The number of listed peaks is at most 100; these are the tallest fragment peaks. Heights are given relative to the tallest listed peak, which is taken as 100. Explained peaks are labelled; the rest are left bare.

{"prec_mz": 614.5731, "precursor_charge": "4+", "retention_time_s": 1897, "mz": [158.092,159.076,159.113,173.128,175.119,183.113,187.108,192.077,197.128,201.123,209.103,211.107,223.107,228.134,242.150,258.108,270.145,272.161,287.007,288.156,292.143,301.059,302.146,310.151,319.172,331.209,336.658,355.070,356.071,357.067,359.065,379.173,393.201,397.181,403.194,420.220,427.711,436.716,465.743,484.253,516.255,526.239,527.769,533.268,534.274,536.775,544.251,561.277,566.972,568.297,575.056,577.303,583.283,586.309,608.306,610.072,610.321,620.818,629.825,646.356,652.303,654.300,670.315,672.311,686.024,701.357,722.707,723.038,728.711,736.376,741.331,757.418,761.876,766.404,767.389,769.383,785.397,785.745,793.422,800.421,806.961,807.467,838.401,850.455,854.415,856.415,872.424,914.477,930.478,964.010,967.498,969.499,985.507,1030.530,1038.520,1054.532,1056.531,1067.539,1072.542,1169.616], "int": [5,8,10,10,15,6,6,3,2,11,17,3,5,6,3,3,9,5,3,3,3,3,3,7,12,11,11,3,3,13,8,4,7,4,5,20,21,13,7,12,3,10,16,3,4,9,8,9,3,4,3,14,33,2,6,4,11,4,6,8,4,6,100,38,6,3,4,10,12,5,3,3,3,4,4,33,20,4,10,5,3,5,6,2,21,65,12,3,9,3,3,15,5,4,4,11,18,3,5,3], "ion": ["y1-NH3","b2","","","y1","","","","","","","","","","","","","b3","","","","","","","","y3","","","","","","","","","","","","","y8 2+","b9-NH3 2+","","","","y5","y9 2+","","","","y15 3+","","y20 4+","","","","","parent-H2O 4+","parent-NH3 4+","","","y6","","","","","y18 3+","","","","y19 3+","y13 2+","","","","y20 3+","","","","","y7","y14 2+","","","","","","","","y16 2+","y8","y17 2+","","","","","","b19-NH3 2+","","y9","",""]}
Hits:
  TGLQEVEVKAAVYHHFISDGVR | confident
Mods: none; Elemental formula: C110H171N31O33; Monoisotopic mass: 2454.2656 Da; Intensity explained: 18%; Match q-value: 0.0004; Residues whose order the peaks leave open: T1-G2, A10-Y13, S18-D19, G20-V21
Likely interfering peptide: AHTSFQISLSVSYTGSR (3+, m/z 614.31): b2 (209.103); b3 (310.151); y3 (319.172); b4 (397.181); y4 (420.220); b5 (544.251); y5 (583.283); y6 (670.315); b6 (672.311); y7 (769.383); b7 (785.397); y8 (856.415); b8 (872.424); y9 (969.499); b9 (985.507); y10 (1056.531); b10 (1072.542); y11 (1169.616)

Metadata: Recorded for this sample: material: plasma. Proteolysis: trypsin. Peptide fragmentation: HCD.